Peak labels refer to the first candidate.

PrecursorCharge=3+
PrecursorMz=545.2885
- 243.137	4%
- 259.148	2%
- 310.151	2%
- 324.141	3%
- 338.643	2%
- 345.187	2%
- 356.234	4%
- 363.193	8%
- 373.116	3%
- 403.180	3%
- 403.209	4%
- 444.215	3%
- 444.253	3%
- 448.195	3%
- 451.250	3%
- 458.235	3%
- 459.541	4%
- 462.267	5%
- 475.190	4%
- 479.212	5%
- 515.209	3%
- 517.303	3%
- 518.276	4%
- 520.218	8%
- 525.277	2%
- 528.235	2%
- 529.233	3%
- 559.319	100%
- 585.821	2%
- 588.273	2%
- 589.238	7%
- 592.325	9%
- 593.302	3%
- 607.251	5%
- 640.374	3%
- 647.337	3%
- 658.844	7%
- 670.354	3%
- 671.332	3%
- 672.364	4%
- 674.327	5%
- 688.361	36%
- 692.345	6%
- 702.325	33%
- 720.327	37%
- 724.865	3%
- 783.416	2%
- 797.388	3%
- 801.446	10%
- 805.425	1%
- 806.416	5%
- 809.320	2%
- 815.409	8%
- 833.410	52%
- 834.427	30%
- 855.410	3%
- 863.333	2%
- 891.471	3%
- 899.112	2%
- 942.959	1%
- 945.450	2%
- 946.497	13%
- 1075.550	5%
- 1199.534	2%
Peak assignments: 363.193 y3 +TSR | 462.267 y4 +V | 559.319 y5 +P | 688.361 y6 +E | 801.446 y7 +I | 520.218 b5 | 607.251 b6 +S | 720.327 b7 +L | 833.410 b8 +I | 946.497 b9 +I | 1075.550 b10 +E | 345.187 y3-H2O | 444.253 y4-H2O | 670.354 y6-H2O | 671.332 y6-NH3 | 589.238 b6-H2O | 702.325 b7-H2O | 815.409 b8-H2O | 805.425 a8
Top hit: EN[Ammonia-loss]GVHSLIIEPVTSR
Probability correct: 70%
Lower-ranked matches: other (prob. 30%)
Observed mass: 1632.844 Da

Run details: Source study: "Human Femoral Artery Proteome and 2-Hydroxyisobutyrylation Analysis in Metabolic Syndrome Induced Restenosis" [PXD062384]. Derived from Homo sapiens. The peptides result from digestion with trypsin. The instrument was timsTOF Pro. Fragments with a clear isotope pattern were recalculated as singly charged ions.